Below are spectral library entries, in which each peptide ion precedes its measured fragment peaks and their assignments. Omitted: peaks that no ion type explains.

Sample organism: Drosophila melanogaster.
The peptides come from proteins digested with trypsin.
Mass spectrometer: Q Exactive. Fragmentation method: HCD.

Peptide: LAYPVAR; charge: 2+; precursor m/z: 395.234
136.076	100	immonium Y
143.118	13	internal VA-CO
157.134	25	a2+
158.093	6	y1-NH3+
169.134	17	internal PV-CO
171.114	3	internal VA
175.119	35	y1+
185.129	13	b2+
197.129	12	internal PV
221.643	15	y4++
229.130	8	y2-NH3+
233.130	3	internal YP-CO
235.108	3	internal AY
246.156	7	y2+
261.124	4	internal YP
268.166	6	internal PVA
345.224	14	y3+
360.195	3	internal YPV
424.267	3	y4-H2O+
425.252	12	y4-NH3+
442.278	58	y4+
605.341	19	y5+
676.382	16	y6+
Reliability: very strong

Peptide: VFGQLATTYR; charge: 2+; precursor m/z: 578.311
101.071	14	immonium Q
120.081	100	immonium F
136.076	35	immonium Y
175.119	29	y1+
186.088	14	internal GQ
219.149	39	a2+
247.144	13	b2+
299.170	11	internal GQL
540.277	11	y4+
611.316	37	y5+
724.401	21	y6+
909.478	33	y8+
Reliability: very strong

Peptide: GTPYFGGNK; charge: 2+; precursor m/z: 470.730
120.081	39	immonium F
129.102	100	y1-H2O+
130.087	33	y1-NH3+
131.082	51	a2+
136.076	62	immonium Y
147.113	36	y1+
159.077	45	b2+
261.155	18	y2+
262.121	14	internal FGG
375.199	50	y4+
522.268	70	y5+
685.331	37	y6+
Reliability: very strong

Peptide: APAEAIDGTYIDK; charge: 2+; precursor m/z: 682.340
102.055	5	immonium E
129.103	57	y1-H2O+
130.087	17	y1-NH3+
136.076	41	immonium Y
141.102	85	a2+
147.113	32	y1+
169.097	100	b2+
222.125	7	b3-H2O+
240.136	23	b3+
244.129	7	y2-H2O+
245.113	3	y2-NH3+
256.094	10	internal DGT-H2O
262.140	41	y2+
272.125	14	internal AEA
274.104	10	internal DGT
298.140	32	internal PAE
300.155	3	internal AID
304.130	9	internal GTY-H2O
322.139	5	internal GTY
341.181	11	a4+
351.169	4	b4-H2O+
357.175	3	internal AIDG
369.177	34	b4+
375.224	17	y3+
392.185	3	internal YID
412.220	3	a5+
437.167	5	internal DGTY
440.214	8	b5+
538.287	9	y4+
696.358	10	y6+
811.383	6	y7+
977.487	5	y9-H2O+
995.503	3	y9+
Reliability: very strong

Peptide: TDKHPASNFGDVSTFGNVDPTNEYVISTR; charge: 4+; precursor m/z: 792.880
102.055	6	immonium E
110.072	19	immonium H
120.081	100	immonium F
136.076	57	immonium Y
169.098	11	internal PA
171.113	20	internal PT-CO
172.072	19	internal GN
175.119	31	y1+
181.098	7	internal PT-H2O
186.124	9	internal NV-CO
187.108	8	internal VS
189.087	12	a2+
199.108	10	internal PT
202.083	7	internal SN
205.098	10	internal FG
214.119	7	internal NV
216.098	7	internal TN
221.130	17	internal TF-CO
226.083	7	internal NE-H2O
244.094	10	internal NE
244.128	6	internal DK
249.124	8	internal TF
259.140	7	y2-NH3+
271.141	9	internal GNV
276.167	9	y2+
295.139	9	internal PTN-H2O
313.151	8	internal PTN
319.142	17	internal NFG
320.126	11	internal FGD
345.140	7	internal TNE
346.174	10	y3-NH3+
363.199	47	y3+
370.174	7	internal PASN
407.157	10	internal NEY
442.192	15	internal PTNE
464.226	33	b4-H2O+
476.284	65	y4+
482.235	9	b4+
575.352	63	y5+
577.256	8	b11-NH3++
585.762	34	b11++
590.300	10	y10++
605.259	7	internal PTNEY
635.302	9	b12++
650.330	8	b6+
669.810	5	b13-H2O++
670.308	6	b13-H2O++ M+1
720.335	7	b7-NH3+
720.828	7	b14-NH3++
738.418	57	y6+
849.449	6	y7-H2O+
851.398	8	b8+
867.459	25	y7+
888.402	7	b17++
981.500	45	y8+
1065.522	6	y9-NH3+
1082.551	22	y9+
1161.588	14	y10-H2O+
1170.518	18	b11+
1179.601	70	y10+
1269.587	6	b12+
1294.617	12	y11+
Reliability: very strong